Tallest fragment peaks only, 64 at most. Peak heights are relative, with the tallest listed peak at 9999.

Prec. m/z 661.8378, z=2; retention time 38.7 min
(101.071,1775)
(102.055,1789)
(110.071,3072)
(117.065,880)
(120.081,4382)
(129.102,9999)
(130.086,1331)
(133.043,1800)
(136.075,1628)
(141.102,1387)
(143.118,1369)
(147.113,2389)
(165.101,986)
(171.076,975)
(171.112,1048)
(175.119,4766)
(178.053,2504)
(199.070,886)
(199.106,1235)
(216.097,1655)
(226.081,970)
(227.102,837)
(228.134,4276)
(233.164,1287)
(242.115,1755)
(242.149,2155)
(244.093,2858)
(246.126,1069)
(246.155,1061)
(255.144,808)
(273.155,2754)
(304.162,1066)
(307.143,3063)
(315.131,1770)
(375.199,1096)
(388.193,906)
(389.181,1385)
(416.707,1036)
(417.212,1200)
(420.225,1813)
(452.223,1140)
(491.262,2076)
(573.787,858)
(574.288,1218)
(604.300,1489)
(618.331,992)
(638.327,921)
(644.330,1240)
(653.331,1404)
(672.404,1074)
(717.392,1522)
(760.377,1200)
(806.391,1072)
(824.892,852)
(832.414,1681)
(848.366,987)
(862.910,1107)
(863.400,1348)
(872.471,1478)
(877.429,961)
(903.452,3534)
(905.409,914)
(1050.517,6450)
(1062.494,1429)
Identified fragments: 117.065 = a1, 120.081 = imm(F), 175.119 = y1, 246.155 = y2, 255.144 = b2-H2O, 273.155 = b2, 416.707 = y8^2+, 420.225 = b3, 452.223 = y9^2+, 491.262 = b4, 604.300 = y6, 653.331 = precursor-NH3^2+, 717.392 = y7, 832.414 = y8, 903.452 = y9, 1050.517 = y10
Candidate: (+57.02)-SKFADLTDAAAR (leaning, 65%); or SK(+57.02)FADLTDAAAR (doubtful, 5%); or something else (doubtful, 30%)

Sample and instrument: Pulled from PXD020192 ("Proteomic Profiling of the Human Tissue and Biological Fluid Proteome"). Sample origin: Homo sapiens. Sample details: material: frontal cortex; clinical group: normal. The peptides come from proteins digested with trypsin. Measured on Q Exactive HF (HCD).